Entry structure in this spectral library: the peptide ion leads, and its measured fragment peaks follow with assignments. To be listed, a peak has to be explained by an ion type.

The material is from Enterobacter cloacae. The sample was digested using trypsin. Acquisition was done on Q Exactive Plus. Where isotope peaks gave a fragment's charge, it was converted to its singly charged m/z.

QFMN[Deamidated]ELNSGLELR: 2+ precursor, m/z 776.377
120.081; I=179 "Imm-F"
171.113; I=62 "GL internal"
175.119; I=286 "y1"
217.082; I=97 "N[Deamidated]E-CO internal"
245.077; I=118 "N[Deamidated]E internal"
248.140; I=340 "a2"
258.125; I=209 "b2-H2O"
259.107; I=57 "b2-NH3"
276.135; I=269 "b2"
288.203; I=257 "y2"
358.162; I=63 "N[Deamidated]EL internal"
376.118; I=95 "MN[Deamidated]E internal"
389.165; I=75 "b3-H2O"
390.149; I=144 "b3-NH3"
407.175; I=116 "b3"
417.248; I=98 "y3"
504.191; I=199 "b4-H2O"
587.355; I=175 "y5"
674.385; I=291 "y6"
771.401; I=87 "y7-NH3"
788.427; I=542 "y7"
901.513; I=668 "y8"
1030.557; I=435 "y9"
1127.565; I=125 "y10-H2O"
1145.581; I=999 "y10"
1276.627; I=754 "y11"
ID confidence: 99%